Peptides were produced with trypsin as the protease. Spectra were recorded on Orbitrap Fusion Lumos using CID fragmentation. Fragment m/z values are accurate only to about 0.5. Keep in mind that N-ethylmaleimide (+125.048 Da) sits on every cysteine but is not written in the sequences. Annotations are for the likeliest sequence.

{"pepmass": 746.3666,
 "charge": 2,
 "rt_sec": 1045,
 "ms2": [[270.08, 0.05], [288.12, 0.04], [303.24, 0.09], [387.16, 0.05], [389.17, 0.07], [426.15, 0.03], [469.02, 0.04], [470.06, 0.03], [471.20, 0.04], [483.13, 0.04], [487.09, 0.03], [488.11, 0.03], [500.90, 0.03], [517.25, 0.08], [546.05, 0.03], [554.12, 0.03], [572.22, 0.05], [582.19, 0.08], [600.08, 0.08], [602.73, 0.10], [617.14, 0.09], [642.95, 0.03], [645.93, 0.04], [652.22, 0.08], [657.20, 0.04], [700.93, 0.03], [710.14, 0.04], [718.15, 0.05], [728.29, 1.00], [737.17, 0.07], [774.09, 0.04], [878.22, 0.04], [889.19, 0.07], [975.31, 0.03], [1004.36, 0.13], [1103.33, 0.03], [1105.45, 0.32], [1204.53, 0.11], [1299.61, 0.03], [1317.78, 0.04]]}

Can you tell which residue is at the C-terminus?
Residue: arginine (R).

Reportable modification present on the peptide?
None to report.

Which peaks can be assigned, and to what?
m/z 270.08: b3-H2O+
m/z 387.16: b4+
m/z 389.17: y3+
m/z 471.20: b5-NH3+
m/z 488.11: b5+
m/z 517.25: y4+
m/z 602.73: y10++
m/z 652.22: y11++
m/z 718.15: b7+
m/z 975.31: b9+
m/z 1004.36: y8+
m/z 1103.33: b10+
m/z 1105.45: y9+
m/z 1204.53: y10+
m/z 1299.61: b12-H2O+

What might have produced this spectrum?
- STVVTDDQEQTIR: secure

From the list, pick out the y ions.
y3, y4, y8, y9, y10 and y11.

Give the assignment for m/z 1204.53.
At m/z 1204.53: y10+, corresponding to the last 10 residues (VTDDQEQTIR), charge 1+.